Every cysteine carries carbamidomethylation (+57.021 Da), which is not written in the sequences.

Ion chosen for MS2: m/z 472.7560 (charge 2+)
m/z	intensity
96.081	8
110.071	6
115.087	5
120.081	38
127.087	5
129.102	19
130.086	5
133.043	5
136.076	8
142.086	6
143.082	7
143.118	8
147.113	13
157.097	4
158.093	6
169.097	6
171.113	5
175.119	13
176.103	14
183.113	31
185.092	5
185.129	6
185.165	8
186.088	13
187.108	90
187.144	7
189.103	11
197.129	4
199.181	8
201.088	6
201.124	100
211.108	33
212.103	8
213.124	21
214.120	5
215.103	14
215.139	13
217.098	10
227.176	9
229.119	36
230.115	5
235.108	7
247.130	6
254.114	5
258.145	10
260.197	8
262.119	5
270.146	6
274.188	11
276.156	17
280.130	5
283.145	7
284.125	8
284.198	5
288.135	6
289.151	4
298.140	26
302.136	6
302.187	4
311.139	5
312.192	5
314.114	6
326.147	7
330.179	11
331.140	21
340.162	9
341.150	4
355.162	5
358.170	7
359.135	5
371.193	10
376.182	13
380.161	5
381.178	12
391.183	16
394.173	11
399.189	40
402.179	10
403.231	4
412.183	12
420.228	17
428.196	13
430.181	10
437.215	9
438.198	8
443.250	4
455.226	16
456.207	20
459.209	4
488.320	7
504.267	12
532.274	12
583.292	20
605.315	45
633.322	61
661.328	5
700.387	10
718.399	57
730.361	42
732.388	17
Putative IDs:
- (ac)-GLVTEEVR, 90%
Chemical formula: C40H69N11O15
Calculated monoisotopic mass: 943.4975 Da
Mass error: -0.0 ppm
Share of listed intensity explained: 12%
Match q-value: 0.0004
Observed mass: 943.497 Da
Order taken from the database: G1-L2
Interpreted peaks:
- y1-NH3, 158.09
- y1, 175.12
- a2, 185.13
- b2, 213.12
- y2, 274.19
- a3, 284.20
- b3, 312.19
- y3, 403.23
- y4, 532.27
- y5, 633.32
- y6, 732.39

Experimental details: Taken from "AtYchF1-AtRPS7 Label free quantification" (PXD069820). The sample was taken from Arabidopsis thaliana. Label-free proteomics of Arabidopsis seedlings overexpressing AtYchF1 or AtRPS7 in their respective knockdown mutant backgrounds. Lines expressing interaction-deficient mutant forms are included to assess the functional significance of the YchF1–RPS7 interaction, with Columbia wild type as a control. Sample details: material: whole seedlings; time: 11 days old. The sample was digested using trypsin. Mass spectrometer: Orbitrap Fusion Lumos. Fragmentation method: HCD.